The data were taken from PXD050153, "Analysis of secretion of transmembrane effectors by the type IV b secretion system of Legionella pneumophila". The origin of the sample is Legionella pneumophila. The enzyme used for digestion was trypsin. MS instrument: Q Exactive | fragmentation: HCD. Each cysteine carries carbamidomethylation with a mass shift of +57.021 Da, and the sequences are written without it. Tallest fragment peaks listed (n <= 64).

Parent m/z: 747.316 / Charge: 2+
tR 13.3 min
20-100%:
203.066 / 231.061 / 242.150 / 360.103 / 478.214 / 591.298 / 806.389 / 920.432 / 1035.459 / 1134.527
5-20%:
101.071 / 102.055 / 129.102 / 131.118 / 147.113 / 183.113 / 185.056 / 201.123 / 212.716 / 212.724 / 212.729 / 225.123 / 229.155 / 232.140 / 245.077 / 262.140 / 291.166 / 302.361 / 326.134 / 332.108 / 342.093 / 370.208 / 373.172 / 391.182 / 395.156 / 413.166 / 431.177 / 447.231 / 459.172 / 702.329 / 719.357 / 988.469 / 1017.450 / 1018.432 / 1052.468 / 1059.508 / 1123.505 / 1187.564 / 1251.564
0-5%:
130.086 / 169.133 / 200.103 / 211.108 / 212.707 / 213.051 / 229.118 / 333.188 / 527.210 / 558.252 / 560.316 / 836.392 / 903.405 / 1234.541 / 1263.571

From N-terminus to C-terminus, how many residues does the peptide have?
Number of residues: 13.

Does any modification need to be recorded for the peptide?
The answer is no.

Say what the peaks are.
360.103 -> b3, 1035.459 -> y9, 231.061 -> b2, 478.214 -> y4, 242.150 -> internal QL, 203.066 -> a2, 920.432 -> y8, 1134.527 -> y10, 591.298 -> y5, 806.389 -> y7, 262.140 -> y2, 102.055 -> imm E, 1018.432 -> y9-NH3, 342.093 -> b3-H2O, 332.108 -> a3, 719.357 -> y6, 129.102 -> y1-H2O, 147.113 -> y1, 391.182 -> y3, 459.172 -> b4, 245.077 -> internal DE, 201.123 -> internal LS, 373.172 -> y3-H2O, 101.071 -> imm Q, 183.113 -> internal LS-H2O, 1017.450 -> y9-H2O, 431.177 -> a4, 702.329 -> y6-NH3, 903.405 -> y8-NH3, 213.051 -> b2-H2O, 211.108 -> internal EV-H2O, 1263.571 -> y11, 130.086 -> y1-NH3, 229.118 -> internal EV

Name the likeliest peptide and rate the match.
#1 DDEVDNSQLSEDK, confident, 99%

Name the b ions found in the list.
b2, b3 and b4.